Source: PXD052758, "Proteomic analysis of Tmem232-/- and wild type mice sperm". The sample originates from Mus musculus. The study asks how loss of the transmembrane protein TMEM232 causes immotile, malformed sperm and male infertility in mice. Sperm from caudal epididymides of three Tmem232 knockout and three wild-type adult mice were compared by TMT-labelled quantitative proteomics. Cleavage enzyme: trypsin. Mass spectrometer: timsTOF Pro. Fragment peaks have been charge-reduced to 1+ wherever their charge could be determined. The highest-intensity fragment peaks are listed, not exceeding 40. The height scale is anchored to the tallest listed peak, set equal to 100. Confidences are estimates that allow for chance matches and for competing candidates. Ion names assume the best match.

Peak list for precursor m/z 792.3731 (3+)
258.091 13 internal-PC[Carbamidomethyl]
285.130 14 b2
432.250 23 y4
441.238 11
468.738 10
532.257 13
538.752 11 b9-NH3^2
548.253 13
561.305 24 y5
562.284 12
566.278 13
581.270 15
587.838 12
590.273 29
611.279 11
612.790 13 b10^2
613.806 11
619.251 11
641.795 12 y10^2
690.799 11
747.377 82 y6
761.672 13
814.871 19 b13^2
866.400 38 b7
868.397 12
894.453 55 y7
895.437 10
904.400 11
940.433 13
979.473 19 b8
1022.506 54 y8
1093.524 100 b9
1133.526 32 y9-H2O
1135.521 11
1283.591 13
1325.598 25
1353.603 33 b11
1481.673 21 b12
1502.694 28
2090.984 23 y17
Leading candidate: FHPC[Carbamidomethyl]PINLNMEQFWEAVSR (99%)
Chemical formula: C107H155N29O29S2
Calculated monoisotopic mass: 2374.0987 Da
Cleavages seen: 10 of 18
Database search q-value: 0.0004
Protein match: Spermidine/spermine N(1)-acetyltransferase-like protein 1 (Satl1, Q9D5N8)
Residues: 463-481
Neutral mass: 2374.097 Da